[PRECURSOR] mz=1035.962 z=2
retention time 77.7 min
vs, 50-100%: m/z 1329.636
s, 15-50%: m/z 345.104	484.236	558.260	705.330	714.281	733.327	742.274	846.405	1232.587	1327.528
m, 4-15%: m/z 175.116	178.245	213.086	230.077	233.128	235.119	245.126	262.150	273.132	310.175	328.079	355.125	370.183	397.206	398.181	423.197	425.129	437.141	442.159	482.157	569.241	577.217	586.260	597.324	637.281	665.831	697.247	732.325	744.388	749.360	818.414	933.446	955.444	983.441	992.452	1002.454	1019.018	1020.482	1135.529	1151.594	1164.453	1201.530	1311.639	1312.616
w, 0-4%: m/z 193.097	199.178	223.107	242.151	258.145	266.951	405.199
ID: DNDPYHPPGGNYFLSSYK
Match confidence: 99%
Modified residues: none; Calculated mass: 2069.9119 Da; Intensity explained: 58%; Bond coverage: 12 of 17; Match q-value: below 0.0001; Protein match: Uncharacterized protein (g.16785, A0A1B6F9D1); Precursor neutral mass: 2069.909 Da; Stretches of unproven order: D1-N2, Y5-H6, G9-N11, Y17-K18
Peak annotations: 213.086 -> DP internal; 230.077 -> b2; 235.119 -> HP internal; 310.175 -> y2; 328.079 -> b3-17; 345.104 -> b3; 397.206 -> y3; 398.181 -> PYH internal; 423.197 -> PPGGN internal; 425.129 -> b4-17; 442.159 -> b4; 484.236 -> y4; 586.260 -> PPGGNY internal; 597.324 -> y5; 714.281 -> a6; 742.274 -> b6; 744.388 -> y6; 1135.529 -> y10; 1164.453 -> b11; 1232.587 -> y11; 1311.639 -> y12-18; 1312.616 -> y12-17; 1327.528 -> b12; 1329.636 -> y12

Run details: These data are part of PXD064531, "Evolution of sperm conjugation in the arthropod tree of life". The sample: organism: Cuerna striata; material: spermatostyles (pooled from several males); extract: SDS-PAGE gel slice, in-gel tryptic digest; fraction: gel slice 4. The peptides come from proteins digested with trypsin. MS instrument: Orbitrap Fusion Lumos.